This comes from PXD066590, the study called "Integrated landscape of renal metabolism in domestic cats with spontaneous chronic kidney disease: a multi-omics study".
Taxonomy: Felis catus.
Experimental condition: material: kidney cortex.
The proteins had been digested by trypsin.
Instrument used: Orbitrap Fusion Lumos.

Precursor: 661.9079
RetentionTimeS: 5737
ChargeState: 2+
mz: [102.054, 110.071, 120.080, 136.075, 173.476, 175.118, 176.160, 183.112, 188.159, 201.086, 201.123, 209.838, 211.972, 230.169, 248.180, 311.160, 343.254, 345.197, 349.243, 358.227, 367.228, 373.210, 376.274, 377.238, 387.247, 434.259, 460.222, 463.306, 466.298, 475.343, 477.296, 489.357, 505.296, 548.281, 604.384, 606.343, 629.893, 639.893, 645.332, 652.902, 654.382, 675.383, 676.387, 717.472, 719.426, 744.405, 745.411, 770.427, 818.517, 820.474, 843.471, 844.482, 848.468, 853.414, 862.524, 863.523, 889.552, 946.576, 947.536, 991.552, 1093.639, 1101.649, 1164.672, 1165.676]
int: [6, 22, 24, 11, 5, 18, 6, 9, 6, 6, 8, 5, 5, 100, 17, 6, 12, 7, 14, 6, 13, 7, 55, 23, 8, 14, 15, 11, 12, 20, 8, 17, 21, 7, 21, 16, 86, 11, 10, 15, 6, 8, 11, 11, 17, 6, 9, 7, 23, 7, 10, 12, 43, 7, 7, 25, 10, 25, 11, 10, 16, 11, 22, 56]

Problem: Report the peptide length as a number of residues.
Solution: Residue count: 8.

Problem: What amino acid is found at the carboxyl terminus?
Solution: That is lysine (K).

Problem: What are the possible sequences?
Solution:
  (+229.16)-FGATLEVK(+229.16) (0.99)

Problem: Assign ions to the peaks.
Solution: 102.05 = imm(E), 120.08 = imm(F), 230.17 = tag ion, 349.24 = a1, 376.27 = y1, 377.24 = b1, 434.26 = b2, 475.34 = y2, 477.30 = a3, 505.30 = b3, 604.38 = y3, 606.34 = b4, 652.90 = precursor-H2O²⁺, 717.47 = y4, 719.43 = b5, 818.52 = y5, 820.47 = a6, 848.47 = b6, 889.55 = y6, 946.58 = y7, 947.54 = b7

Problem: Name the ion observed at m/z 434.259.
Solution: m/z 434.259 corresponds to b2, i.e. the first 2 residues (FG), charge 1+.

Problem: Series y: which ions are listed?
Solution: y1, y2, y3, y4, y5, y6 and y7.

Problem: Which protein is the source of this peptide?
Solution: Protein transport protein SEC23 (SEC23B, A0ABI7VWI9), residues 404 to 411.